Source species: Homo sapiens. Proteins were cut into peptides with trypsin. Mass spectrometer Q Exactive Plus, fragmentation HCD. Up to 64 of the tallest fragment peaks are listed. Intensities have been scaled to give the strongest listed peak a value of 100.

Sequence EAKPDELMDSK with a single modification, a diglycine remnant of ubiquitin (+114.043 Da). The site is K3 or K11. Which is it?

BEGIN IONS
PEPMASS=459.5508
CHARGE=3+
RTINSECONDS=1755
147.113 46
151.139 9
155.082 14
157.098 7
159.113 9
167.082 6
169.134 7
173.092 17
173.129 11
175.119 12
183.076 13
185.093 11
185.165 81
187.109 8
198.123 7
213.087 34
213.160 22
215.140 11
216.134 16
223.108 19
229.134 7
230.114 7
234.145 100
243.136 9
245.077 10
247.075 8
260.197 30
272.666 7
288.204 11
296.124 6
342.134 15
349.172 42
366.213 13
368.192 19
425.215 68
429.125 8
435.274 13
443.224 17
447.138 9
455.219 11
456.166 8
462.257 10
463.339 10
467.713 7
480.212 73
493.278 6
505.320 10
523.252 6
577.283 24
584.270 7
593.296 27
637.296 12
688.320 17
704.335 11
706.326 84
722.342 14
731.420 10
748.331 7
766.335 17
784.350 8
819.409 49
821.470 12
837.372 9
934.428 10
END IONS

Placement on K3 fits y1 at 147.113, y2 at 234.145 and y4 at 480.212; placement on K11 does not. The residue carrying it is K3: EAK[GG]PDELMDSK.

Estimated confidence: 0.99
Fragment matches: 147.113 y1 | 173.092 a2 | 183.076 b2-H2O | 185.093 internal PD-CO | 213.087 internal PD | 215.140 internal EL-CO | 216.134 y2-H2O | 234.145 y2 | 243.136 internal EL | 245.077 internal DE | 247.075 internal MD | 349.172 y3 | 425.215 b3-H2O | 443.224 b3 | 467.713 y8 2+ | 480.212 y4 | 523.252 b4-NH3 | 584.270 internal K[GG]PDE | 593.296 y5 | 637.296 b5-H2O | 704.335 y6-H2O | 722.342 y6 | 766.335 b6-H2O | 784.350 b6 | 837.372 y7 | 934.428 y8